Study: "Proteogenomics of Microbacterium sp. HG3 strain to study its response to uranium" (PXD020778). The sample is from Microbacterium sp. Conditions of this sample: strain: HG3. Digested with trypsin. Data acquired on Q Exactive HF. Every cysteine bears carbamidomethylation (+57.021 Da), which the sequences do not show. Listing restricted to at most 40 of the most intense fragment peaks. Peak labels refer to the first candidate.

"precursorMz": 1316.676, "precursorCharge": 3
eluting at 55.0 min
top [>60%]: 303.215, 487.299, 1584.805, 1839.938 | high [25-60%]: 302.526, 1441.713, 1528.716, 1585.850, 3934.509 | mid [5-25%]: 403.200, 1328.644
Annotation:
303.215,y2 +RK
1584.805,y14
1839.938,y17 +PGT
403.200,b4
1441.713,b14
1528.716,b15 +S
1328.644,y11-NH3
Rank 1: VMATLGDSVTTDHISPAGNIKPGTPAAQYLTEHGVDRK
P(correct): 60%
Precursor neutral mass: 3947.006 Da